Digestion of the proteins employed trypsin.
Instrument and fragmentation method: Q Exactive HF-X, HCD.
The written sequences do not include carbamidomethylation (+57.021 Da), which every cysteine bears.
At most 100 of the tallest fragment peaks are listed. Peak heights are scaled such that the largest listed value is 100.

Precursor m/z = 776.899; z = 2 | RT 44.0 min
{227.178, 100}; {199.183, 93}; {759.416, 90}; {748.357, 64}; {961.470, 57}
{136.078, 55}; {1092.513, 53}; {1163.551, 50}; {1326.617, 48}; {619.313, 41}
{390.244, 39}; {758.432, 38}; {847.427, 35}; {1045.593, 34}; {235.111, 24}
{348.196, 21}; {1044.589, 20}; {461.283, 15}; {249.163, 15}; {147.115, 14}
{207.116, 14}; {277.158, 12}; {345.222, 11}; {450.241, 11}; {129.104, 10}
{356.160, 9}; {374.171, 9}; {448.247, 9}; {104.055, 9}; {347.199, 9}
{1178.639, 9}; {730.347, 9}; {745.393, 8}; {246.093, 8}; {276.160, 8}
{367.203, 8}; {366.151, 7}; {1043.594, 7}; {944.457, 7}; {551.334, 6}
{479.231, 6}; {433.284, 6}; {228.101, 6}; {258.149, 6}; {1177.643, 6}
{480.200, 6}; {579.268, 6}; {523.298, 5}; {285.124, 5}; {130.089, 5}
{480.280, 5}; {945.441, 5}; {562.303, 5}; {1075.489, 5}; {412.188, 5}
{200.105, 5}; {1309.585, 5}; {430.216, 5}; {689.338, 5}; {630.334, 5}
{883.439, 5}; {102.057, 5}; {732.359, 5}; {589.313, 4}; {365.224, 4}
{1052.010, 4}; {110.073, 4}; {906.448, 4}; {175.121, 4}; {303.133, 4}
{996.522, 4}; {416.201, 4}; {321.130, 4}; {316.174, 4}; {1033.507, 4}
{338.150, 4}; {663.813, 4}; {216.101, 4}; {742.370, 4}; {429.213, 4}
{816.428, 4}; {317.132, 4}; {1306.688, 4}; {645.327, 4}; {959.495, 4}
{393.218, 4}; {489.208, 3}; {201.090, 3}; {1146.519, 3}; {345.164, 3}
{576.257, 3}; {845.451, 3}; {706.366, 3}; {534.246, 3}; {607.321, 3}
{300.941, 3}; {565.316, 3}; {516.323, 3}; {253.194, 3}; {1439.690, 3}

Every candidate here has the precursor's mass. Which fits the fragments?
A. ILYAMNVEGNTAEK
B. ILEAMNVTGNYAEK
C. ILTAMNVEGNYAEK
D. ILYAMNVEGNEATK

ILYAMNVEGNTAEK, choice A.

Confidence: high
Peak labels: [(227.178, "b2"), (199.183, "a2"), (748.357, "y7"), (961.470, "y9"), (136.078, "imm(Y)"), (1092.513, "y10"), (1163.551, "y11"), (1326.617, "y12"), (619.313, "y6"), (390.244, "b3"), (847.427, "y8"), (235.111, "internal YA"), (348.196, "internal LYA"), (461.283, "b4"), (249.163, "internal LY-CO"), (147.115, "y1"), (207.116, "internal YA-CO"), (277.158, "internal LY"), (129.104, "y1-H2O"), (448.247, "y4"), (104.055, "imm(M)"), (347.199, "y3"), (730.347, "y7-H2O"), (246.093, "internal MN"), (276.160, "y2"), (366.151, "internal YAM"), (433.284, "a4"), (258.149, "y2-H2O"), (480.200, "internal YAMN"), (130.089, "y1-NH3"), (1075.489, "y10-NH3"), (1309.585, "y12-NH3"), (689.338, "b6-NH3"), (102.057, "imm(E)"), (416.201, "internal AMNV"), (663.813, "y12²⁺"), (216.101, "internal NT"), (317.132, "internal AMN"), (201.090, "internal AE"), (1146.519, "y11-NH3"), (345.164, "internal MNV"), (706.366, "b6"), (1439.690, "y13")]